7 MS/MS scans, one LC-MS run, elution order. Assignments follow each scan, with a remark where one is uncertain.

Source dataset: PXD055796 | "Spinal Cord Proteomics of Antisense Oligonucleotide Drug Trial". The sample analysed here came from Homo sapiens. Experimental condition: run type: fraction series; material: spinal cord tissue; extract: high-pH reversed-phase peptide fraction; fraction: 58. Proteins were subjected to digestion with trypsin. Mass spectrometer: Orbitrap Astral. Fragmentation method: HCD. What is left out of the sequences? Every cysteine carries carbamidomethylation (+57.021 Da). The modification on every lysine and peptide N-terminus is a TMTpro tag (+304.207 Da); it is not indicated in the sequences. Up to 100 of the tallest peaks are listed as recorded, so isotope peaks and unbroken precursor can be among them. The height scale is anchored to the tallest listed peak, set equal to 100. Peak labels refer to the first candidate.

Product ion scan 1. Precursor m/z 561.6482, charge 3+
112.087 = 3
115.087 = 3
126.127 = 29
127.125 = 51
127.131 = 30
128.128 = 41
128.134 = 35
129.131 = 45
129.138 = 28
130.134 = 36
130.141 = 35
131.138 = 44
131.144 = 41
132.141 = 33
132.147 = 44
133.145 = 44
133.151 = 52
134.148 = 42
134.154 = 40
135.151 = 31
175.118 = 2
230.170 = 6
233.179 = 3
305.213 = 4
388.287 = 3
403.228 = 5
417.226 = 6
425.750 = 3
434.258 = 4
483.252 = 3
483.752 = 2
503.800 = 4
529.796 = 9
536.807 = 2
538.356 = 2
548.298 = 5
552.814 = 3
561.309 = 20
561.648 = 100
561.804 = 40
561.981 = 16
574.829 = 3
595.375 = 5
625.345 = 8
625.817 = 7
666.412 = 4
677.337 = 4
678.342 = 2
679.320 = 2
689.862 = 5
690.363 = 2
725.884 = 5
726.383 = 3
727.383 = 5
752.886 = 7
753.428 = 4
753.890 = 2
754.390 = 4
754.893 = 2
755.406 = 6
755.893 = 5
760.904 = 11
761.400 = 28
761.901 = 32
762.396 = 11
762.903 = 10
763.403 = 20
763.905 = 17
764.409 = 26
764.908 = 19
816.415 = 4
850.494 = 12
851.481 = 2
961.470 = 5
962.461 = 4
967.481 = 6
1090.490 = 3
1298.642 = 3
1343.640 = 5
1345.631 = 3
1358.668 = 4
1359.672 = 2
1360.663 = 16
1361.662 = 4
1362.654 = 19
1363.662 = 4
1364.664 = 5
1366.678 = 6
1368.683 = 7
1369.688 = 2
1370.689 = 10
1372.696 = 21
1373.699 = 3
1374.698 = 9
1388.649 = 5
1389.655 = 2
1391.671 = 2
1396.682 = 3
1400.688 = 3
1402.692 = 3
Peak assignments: y2 (538.356), y3 (595.375), y4 (666.412), y6 (850.494), y6(2+) (425.750), y7(2+) (503.800), y9(2+) (625.345), b1 (434.258), b2 (548.298), b3 (677.337), b4(2+) (417.226), b4-NH3 (816.415), parent(3+) (561.648), imm(R-NH3) (112.087), tag ion (305.213), reporter ion (126.127), reporter ion (127.125), reporter ion (127.131), reporter ion (128.128), reporter ion (128.134), reporter ion (129.131), reporter ion (129.138), reporter ion (130.134), reporter ion (130.141), reporter ion (131.138), reporter ion (131.144), reporter ion (132.141), reporter ion (132.147), reporter ion (133.145), reporter ion (133.151), reporter ion (134.148), reporter ion (134.154), reporter ion (135.151), parent(3+)+i (561.981), b3+i (678.342)
ID: ENERPSAGSK
Conf.: 90%
Chemical formula: C58[13C]14H121N17[15N]4O24 | Matched intensity: 64% | Observed mass: 1681.923 Da

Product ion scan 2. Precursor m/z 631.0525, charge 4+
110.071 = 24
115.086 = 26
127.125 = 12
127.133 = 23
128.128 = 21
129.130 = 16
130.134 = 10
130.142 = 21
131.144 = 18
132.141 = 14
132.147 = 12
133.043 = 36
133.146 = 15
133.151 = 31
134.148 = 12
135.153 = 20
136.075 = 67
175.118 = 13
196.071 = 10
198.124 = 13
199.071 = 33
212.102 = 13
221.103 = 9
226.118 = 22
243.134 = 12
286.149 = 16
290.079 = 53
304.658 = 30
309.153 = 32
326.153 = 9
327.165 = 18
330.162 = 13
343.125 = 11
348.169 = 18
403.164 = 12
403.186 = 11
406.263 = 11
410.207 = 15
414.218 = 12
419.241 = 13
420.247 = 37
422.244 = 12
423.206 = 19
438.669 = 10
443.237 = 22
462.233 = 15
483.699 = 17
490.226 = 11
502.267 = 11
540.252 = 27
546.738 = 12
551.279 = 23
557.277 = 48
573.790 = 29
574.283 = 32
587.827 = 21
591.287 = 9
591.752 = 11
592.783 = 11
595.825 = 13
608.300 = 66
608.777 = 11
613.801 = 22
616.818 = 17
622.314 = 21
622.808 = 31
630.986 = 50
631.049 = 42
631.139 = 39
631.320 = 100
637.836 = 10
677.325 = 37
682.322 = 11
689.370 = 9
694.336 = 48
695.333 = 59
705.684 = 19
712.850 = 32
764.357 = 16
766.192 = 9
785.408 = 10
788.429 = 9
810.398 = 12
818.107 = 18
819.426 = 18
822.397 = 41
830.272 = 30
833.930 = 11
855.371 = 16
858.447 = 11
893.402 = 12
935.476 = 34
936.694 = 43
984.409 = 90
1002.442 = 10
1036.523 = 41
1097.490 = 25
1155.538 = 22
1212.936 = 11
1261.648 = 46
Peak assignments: y1 (175.118), y4 (443.237), y5 (557.277), y6 (694.336), y7 (822.397), y8 (935.476), y9 (1036.523), y11 (1261.648), y12(2+) (712.850), y14(2+) (833.930), b1 (420.247), b2 (551.279), b3 (608.300), b4 (695.333), b5 (855.371), b6 (984.409), b7 (1097.490), y5-NH3 (540.252), y7-NH3(2+) (403.186), y10-H2O(2+) (573.790), y10-NH3(2+) (574.283), y11-H2O(2+) (622.314), y11-NH3(2+) (622.808), b4-H2O (677.325), parent(4+) (631.049), internal PQ-CO (198.124), internal NP (212.102), internal PQ (226.118), internal EI (243.134), internal CE (290.079), internal PQT-H2O (309.153), internal PQT (327.165), internal CEI (403.164), internal YPQT (490.226), internal IYPQ (502.267), imm(H) (110.071), imm(C(cam)) (133.043), imm(Y) (136.075), reporter ion (127.125), reporter ion (127.133), reporter ion (128.128), reporter ion (129.130), reporter ion (130.134), reporter ion (130.142), reporter ion (131.144), reporter ion (132.141), reporter ion (132.147), reporter ion (133.146), reporter ion (133.151), reporter ion (134.148), reporter ion (135.153)
ID: DMGSCEIYPQTIQHNPNGR
Conf.: 99%
Chemical formula: C99[13C]7H166N30[15N]2O35S2 | Matched intensity: 61% | Observed mass: 2520.181 Da

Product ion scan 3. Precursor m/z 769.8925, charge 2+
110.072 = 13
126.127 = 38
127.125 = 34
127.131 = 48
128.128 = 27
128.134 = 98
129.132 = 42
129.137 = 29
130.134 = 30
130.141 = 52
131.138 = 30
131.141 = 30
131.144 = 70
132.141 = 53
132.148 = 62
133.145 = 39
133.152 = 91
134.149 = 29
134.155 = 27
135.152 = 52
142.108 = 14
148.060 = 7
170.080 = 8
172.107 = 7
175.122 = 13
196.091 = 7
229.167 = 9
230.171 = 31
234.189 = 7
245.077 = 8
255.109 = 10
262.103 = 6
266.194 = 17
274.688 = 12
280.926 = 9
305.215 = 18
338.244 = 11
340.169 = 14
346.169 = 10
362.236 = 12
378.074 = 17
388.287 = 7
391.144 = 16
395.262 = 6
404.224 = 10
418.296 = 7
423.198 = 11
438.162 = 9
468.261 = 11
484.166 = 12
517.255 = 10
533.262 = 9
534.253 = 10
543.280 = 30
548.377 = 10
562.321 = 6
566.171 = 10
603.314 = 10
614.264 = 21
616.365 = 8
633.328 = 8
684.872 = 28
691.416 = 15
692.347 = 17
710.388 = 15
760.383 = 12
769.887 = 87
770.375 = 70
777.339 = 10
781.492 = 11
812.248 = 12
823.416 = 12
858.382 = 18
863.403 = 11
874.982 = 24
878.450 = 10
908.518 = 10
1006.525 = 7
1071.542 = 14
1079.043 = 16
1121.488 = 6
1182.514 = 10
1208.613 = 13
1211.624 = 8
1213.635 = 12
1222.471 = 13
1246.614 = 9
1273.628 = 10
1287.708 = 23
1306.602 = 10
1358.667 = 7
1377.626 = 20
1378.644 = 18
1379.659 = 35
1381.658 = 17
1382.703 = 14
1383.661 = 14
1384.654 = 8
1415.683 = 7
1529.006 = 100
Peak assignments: y1 (175.122), y3 (404.224), y4 (533.262), y6 (777.339), y9 (1121.488), b1 (418.296), b3 (691.416), b6 (1006.525), b8-NH3 (1246.614), tag ion (305.215), reporter ion (126.127), reporter ion (127.125), reporter ion (127.131), reporter ion (128.128), reporter ion (128.134), reporter ion (129.132), reporter ion (129.137), reporter ion (130.134), reporter ion (130.141), reporter ion (131.138), reporter ion (131.141), reporter ion (131.144), reporter ion (132.141), reporter ion (132.148), reporter ion (133.145), reporter ion (133.152), reporter ion (134.149), reporter ion (134.155), reporter ion (135.152)
ID: LLCAEDEQTR
Conf.: 90%
Chemical formula: C57[13C]7H108N16[15N]2O23S | Matched intensity: 47% | Observed mass: 1537.770 Da

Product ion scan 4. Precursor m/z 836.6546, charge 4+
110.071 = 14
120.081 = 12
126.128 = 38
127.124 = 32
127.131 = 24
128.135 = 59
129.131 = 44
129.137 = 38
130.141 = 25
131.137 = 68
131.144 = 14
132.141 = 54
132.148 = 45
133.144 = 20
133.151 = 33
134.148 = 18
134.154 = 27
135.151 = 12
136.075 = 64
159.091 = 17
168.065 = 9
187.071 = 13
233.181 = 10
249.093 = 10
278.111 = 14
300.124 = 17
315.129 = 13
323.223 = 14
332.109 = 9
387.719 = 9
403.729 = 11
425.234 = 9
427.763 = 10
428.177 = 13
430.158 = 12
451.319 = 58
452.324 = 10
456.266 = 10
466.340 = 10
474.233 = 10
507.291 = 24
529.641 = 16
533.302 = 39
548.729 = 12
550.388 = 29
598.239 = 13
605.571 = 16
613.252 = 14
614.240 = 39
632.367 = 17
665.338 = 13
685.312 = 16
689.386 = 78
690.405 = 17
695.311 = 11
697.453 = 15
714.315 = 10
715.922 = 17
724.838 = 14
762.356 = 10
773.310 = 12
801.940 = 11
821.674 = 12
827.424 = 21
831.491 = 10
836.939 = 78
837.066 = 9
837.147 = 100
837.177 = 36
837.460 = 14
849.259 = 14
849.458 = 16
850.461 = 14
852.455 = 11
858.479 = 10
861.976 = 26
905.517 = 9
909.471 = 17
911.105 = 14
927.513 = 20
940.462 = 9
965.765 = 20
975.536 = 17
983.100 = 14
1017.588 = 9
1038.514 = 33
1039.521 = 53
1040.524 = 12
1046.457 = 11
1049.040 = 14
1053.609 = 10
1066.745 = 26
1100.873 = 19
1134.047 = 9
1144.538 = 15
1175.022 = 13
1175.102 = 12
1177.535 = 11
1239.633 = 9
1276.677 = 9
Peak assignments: y1 (451.319), y2 (550.388), y3 (697.453), y5 (927.513), b3 (533.302), b4 (632.367), b5 (689.386), b6 (852.455), b7 (909.471), b8 (1038.514), y18-H2O(2+) (1144.538), internal GYG (278.111), internal DQA (315.129), internal TDD (332.109), internal PSDQ (428.177), internal DQAD (430.158), internal PSDQAD (614.240), imm(F) (120.081), imm(Y) (136.075), reporter ion (126.128), reporter ion (127.124), reporter ion (127.131), reporter ion (128.135), reporter ion (129.131), reporter ion (129.137), reporter ion (130.141), reporter ion (131.137), reporter ion (131.144), reporter ion (132.141), reporter ion (132.148), reporter ion (133.144), reporter ion (133.151), reporter ion (134.148), reporter ion (134.154), reporter ion (135.151), y1+i (452.324)
ID: GGNVGYGEPSDQADVVMSM[+15.9949]TTDDFVK
Conf.: 55%
Could also be: GGNVGYGEPSDQADVVM[+15.9949]SMTTDDFVK (prob. 35%)
Observed mass: 3342.589 Da

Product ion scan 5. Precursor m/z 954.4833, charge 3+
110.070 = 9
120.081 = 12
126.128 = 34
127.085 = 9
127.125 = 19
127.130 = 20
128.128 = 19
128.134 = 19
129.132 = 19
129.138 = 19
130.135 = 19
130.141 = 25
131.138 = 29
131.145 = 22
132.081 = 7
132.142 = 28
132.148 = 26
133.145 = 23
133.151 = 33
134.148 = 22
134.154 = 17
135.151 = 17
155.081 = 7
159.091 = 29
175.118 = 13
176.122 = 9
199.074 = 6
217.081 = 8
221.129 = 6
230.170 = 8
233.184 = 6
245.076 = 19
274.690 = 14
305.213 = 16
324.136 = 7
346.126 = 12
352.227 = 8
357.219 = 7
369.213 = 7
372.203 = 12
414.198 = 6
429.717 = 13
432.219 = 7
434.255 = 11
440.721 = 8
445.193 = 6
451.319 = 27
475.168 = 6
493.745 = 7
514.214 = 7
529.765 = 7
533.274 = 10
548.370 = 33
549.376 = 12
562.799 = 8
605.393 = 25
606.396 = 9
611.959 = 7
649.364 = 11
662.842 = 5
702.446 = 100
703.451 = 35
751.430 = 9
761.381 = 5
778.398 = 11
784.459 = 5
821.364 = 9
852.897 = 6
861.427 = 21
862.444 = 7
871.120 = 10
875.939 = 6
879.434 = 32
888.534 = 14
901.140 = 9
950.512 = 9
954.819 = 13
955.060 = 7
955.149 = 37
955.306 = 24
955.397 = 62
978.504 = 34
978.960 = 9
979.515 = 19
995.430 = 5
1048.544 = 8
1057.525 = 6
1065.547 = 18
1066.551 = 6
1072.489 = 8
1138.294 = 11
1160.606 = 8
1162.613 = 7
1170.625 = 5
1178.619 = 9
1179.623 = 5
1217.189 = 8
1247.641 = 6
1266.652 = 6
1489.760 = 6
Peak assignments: y1 (451.319), y2 (548.370), y2(2+) (274.690), y3 (605.393), y4 (702.446), y5 (888.534), b1 (434.255), b5 (879.434), b6 (978.504), b7 (1065.547), b8 (1178.619), b5-H2O (861.427), b8-H2O (1160.606), b9-H2O (1247.641), a6 (950.512), internal PG-CO (127.085), internal PG (155.081), internal SE (217.081), internal ED (245.076), internal DET (346.126), internal LSED (445.193), internal EDET (475.168), imm(F) (120.081), imm(W) (159.091), tag ion (305.213), reporter ion (126.128), reporter ion (127.125), reporter ion (127.130), reporter ion (128.128), reporter ion (128.134), reporter ion (129.132), reporter ion (129.138), reporter ion (130.135), reporter ion (130.141), reporter ion (131.138), reporter ion (131.145), reporter ion (132.142), reporter ion (132.148), reporter ion (133.145), reporter ion (133.151), reporter ion (134.148), reporter ion (134.154), reporter ion (135.151), y2+i (549.376), y3+i (606.396), y4+i (703.451), b6+i (979.515), b7+i (1066.551), b8+i (1179.623)
ID: EQSETVSLSEDETFSWPGPK
Conf.: 99%
Chemical formula: C114[13C]14H195N25[15N]4O44 | Matched intensity: 66% | Observed mass: 2860.428 Da

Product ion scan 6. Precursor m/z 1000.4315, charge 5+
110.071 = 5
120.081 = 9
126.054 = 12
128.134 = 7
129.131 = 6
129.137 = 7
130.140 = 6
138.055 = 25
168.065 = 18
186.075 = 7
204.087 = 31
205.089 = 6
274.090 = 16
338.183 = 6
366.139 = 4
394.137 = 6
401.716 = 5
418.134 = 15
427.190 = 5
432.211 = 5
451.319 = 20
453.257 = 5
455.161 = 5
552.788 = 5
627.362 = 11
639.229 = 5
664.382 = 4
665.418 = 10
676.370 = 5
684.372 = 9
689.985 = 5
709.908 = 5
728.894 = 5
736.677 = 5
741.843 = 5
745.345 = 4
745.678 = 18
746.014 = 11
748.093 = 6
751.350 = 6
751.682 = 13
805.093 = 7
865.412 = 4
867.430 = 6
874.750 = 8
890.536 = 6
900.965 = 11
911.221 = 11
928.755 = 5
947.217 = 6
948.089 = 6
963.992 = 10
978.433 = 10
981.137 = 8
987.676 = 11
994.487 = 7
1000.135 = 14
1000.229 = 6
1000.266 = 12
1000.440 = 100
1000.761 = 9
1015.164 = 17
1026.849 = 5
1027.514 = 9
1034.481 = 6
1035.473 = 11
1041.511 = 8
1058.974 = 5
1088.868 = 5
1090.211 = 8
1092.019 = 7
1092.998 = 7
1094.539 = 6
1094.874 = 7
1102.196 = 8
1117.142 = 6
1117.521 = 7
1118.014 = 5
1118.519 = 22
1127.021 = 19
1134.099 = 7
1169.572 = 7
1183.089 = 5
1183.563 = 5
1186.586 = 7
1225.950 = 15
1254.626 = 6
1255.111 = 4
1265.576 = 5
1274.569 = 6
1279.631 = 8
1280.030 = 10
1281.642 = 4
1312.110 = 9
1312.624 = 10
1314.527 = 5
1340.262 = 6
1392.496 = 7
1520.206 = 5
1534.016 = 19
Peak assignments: no ion series assigned
ID: no confident match
Observed mass: 4997.121 Da

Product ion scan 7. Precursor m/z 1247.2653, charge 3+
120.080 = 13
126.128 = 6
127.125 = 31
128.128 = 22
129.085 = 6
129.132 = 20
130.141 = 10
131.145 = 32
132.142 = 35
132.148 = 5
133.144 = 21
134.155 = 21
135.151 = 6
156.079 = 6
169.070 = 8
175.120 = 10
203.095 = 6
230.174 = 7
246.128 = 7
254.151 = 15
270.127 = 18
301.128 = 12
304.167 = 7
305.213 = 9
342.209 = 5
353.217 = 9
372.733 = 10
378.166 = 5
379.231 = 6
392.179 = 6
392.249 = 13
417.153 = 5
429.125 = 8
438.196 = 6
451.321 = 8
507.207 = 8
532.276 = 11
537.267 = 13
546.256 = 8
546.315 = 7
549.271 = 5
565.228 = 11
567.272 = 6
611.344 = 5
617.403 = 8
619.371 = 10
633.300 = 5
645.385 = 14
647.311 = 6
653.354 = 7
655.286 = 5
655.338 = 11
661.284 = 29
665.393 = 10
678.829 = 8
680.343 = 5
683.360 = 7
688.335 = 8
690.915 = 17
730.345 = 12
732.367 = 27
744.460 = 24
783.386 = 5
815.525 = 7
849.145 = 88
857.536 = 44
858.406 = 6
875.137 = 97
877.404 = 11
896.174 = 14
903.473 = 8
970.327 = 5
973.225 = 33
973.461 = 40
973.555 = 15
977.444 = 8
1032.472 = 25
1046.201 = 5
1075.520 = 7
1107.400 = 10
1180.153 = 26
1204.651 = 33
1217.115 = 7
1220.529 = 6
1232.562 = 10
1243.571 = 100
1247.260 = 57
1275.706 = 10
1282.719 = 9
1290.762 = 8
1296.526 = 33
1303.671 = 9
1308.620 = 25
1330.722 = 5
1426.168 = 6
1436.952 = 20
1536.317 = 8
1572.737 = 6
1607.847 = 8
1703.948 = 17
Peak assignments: y1 (175.120), y2 (304.167), y4 (532.276), y6 (732.367), y8 (1032.472), y10 (1243.571), y11(2+) (678.829), b1 (392.249), b3 (546.315), b4 (645.385), b5 (744.460), b6 (857.536), b10 (1303.671), y7-H2O (877.404), parent(3+) (1247.260), internal PGV (254.151), internal PGVV (353.217), internal YDL (392.179), internal YDLD (507.207), internal PGYDL (546.256), internal PGYDLD (661.284), imm(F) (120.080), tag ion (305.213), reporter ion (126.128), reporter ion (127.125), reporter ion (128.128), reporter ion (129.132), reporter ion (130.141), reporter ion (131.145), reporter ion (132.142), reporter ion (132.148), reporter ion (133.144), reporter ion (134.155), reporter ion (135.151)
ID: SPGVVISDDEPGYDLDLFCIPNHYAEDLER
Conf.: 90%
Chemical formula: C159[13C]7H248N38[15N]2O56S | Matched intensity: 44% | Observed mass: 3738.774 Da